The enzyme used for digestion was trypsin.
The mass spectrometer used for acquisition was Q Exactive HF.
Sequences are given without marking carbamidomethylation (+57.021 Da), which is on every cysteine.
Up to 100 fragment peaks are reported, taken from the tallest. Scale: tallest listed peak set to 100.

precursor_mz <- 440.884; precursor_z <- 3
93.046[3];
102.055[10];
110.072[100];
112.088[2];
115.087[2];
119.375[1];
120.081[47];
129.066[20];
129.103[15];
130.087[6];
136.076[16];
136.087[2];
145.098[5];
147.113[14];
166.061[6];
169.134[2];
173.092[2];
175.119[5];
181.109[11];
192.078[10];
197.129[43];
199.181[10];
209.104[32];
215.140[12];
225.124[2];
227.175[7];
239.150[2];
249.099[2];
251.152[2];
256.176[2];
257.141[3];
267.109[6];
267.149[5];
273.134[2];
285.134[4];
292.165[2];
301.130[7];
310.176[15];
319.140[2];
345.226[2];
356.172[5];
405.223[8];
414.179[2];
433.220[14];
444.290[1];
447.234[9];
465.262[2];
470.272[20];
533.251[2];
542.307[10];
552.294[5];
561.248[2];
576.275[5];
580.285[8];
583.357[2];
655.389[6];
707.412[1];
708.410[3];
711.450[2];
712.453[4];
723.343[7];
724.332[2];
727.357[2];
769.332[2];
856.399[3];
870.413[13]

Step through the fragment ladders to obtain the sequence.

Precursor m/z 440.884 at 3+ works out to 1319.630 Da neutral mass.

y-ion ladder, read starting at the C-terminus, from H2O plus a proton (19.018):
y1 147.113: +128.095 = K
y2 310.176: +163.063 = Y
y3 447.234: +137.058 = H
y4 576.275: +129.041 = E
y5 723.343: +147.068 = F
y6 870.413: +147.070 = F
End of the y ladder to MH+: 450.22 = a gap of unknown composition

The steps fix [gap 450.22]FFEHYK, where a mass stands for residues that they leave open.

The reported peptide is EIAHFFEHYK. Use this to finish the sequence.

EIAH weighs 450.223, for the gap of 450.22.
The whole peptide comes to 1319.630 Da, against 1319.630 measured.

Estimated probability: 99%
What each peak is: 102.055 is a1 | 110.072 is immonium H | 120.081 is immonium F | 129.103 is y1-18 | 130.087 is y1-17 | 136.076 is immonium Y | 147.113 is y1 | 181.109 is int. AH-28 | 209.104 is int. AH | 215.140 is a2 | 225.124 is b2-18 | 249.099 is int. EH-18 | 257.141 is int. HF-28 | 267.109 is int. EH | 273.134 is int. HY-28 | 285.134 is int. HF | 292.165 is y2-18 | 301.130 is int. HY | 310.176 is y2 | 356.172 is int. AHF | 414.179 is int. FEH | 433.220 is b4-18 | 447.234 is y3 | 561.248 is int. HFFE | 576.275 is y4 | 580.285 is b5-18 | 723.343 is y5 | 727.357 is b6-18 | 856.399 is b7-18 | 870.413 is y6